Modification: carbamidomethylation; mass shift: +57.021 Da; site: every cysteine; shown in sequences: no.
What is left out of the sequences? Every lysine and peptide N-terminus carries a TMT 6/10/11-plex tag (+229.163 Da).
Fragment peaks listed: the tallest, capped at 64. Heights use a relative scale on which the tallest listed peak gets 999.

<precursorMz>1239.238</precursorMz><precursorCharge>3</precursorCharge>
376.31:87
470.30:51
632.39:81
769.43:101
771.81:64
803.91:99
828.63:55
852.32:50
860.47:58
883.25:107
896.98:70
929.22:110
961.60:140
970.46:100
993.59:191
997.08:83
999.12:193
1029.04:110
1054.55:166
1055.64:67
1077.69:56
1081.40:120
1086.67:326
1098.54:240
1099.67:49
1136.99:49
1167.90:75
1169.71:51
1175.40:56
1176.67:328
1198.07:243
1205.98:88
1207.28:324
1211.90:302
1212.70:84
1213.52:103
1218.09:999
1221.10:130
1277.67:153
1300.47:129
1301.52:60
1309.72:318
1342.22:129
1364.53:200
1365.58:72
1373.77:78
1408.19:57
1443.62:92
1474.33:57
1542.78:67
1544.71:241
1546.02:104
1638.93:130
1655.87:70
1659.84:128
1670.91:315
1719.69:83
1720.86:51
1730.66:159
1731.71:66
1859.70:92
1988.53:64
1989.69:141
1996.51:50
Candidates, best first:
1) MTVAHM(ox)WFDNQIHEADTTEDQSGTSFDK (confidence 98%)
Elemental formula: C154[13C]8H241N39[15N]2O55S2; Matched intensity: 53%; Backbone bonds with an ion: 15 of 27; Protein: Sodium/potassium-transporting ATPase subunit alpha-3 (Atp1a3, Q6PIC6); Protein positions: 376-403; Taxon: Mus musculus; Order taken from the database: M1-A4, M6-D9, N10-Q11, T18-E19, G23-D27
Annotated peaks:
376.31: y1
632.39: b4
769.43: b5
803.91: b11++
860.47: b12++
883.25: y6
929.22: b13++
970.46: y7
993.59: b14++
999.12: y16++
1029.04: b15++ or y24+++
1081.40: y8-NH3
1086.67: b16++
1098.54: y8
1099.67: y8 isotope
1136.99: b17++
1176.67: y19++
1213.52: y9
1300.47: b20-H2O++
1309.72: b20++
1364.53: b9
1365.58: b9 isotope
1373.77: b21++
1408.19: b22-H2O++
1443.62: y11
1474.33: y23++
1542.78: y24++
1544.71: y12
1659.84: y13
1670.91: b27++
1719.69: b12
1720.86: b12 isotope
1730.66: y14
1731.71: y14 isotope
1859.70: y15

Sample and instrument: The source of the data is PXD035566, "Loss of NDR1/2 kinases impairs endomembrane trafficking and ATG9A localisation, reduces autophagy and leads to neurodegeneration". organism=Mus musculus. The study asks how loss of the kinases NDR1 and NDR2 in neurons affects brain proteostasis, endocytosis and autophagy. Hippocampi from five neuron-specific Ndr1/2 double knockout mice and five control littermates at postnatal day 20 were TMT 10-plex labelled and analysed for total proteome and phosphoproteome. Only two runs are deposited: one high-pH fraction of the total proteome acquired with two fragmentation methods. The sample: strain: C57BL/6J background; material: hippocampus; time: postnatal day 20; extract: total proteome (phospho-enrichment flow-through), high-pH reversed-phase fraction; tmt mix: 5 control and 5 Ndr1/2 double knockout hippocampi; fraction: high-pH fraction 4. Digested with trypsin. Recorded with CID fragmentation (instrument: Orbitrap Eclipse). Expect fragment mass errors of up to 0.5 m/z.